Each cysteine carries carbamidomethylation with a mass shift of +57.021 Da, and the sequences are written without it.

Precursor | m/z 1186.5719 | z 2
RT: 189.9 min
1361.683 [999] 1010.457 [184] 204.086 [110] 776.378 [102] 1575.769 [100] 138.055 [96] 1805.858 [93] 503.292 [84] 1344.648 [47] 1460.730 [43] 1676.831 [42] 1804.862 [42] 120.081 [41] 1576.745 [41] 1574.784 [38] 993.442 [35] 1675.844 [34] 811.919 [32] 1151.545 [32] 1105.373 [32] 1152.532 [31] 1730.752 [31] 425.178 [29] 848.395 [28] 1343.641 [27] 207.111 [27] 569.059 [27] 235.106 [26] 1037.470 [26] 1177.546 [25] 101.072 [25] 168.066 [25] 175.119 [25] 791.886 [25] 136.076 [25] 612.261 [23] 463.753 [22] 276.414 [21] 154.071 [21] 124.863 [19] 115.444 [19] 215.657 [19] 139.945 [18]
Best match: YAFGQETNVPLNNFSADQVTR at M+1
ID confidence: very likely
Mods: none
Molecular formula: C104H155N29O35
Share of listed intensity explained: 69%
Taxon: Homo sapiens
Precursor neutral mass: 2371.129 Da (M+1 peak)
Peak labels: imm(Q) 101.072, imm(F) 120.081, imm(Y) 136.076, y1 175.119, a2 207.111, b2 235.106, y4 503.292, y7 776.378, b9-NH3 993.442, b9 1010.457, y10 1151.545, p-NH3^2 1177.546, y12-NH3 1344.648, y12 1361.683, y13 1460.730, y14 1574.784, y15 1675.844, y16 1804.862, y16 13C 1805.858

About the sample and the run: Sample organism: Homo sapiens. Experimental condition: fraction: 08. The protease here was trypsin. The method of fragmentation was HCD.